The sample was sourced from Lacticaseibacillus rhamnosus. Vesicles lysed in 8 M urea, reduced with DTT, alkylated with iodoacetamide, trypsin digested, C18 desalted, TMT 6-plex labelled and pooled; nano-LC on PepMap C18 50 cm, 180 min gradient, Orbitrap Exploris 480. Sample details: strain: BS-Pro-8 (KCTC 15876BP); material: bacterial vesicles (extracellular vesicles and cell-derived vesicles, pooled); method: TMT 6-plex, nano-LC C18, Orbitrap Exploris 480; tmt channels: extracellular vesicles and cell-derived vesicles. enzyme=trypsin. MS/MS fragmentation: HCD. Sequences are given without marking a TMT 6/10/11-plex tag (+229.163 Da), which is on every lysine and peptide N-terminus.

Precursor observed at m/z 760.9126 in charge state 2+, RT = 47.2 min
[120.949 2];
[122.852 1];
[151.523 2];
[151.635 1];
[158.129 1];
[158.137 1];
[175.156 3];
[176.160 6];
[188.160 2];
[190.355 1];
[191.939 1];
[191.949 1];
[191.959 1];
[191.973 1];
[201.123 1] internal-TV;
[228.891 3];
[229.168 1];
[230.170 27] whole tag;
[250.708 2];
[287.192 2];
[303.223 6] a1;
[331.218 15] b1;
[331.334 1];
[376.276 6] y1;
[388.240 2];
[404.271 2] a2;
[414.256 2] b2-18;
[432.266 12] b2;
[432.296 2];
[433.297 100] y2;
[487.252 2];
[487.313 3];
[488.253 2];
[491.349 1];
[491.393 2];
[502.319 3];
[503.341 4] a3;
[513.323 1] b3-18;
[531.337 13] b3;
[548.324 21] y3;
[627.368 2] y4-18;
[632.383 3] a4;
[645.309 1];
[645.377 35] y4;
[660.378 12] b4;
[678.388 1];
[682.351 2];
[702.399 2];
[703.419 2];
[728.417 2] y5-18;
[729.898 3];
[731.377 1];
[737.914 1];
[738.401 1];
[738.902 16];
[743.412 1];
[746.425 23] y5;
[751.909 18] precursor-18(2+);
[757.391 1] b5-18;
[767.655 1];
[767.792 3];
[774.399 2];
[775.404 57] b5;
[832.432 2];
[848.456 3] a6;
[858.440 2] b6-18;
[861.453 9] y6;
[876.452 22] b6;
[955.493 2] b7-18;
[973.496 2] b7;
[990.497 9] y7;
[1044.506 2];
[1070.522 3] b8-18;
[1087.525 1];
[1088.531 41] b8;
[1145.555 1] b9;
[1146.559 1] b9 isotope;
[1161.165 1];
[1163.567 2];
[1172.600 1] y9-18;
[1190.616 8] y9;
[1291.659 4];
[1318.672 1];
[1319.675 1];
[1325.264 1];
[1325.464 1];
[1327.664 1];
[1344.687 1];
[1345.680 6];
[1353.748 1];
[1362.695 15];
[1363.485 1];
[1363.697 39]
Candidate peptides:
1. TTVEDTPN(+0.98)GK (prob. 0.99)
Molecular formula: C59[13C]8H111N13[15N]2O24 | Calculated monoisotopic mass: 1519.8135 Da | Error: -1.9 ppm | Share of listed intensity explained: 73% | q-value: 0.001 | Source protein: Pyruvate kinase (pyk, A0A7Y7UHL5) | Position in protein: 74-83 | Taxon: Lacticaseibacillus rhamnosus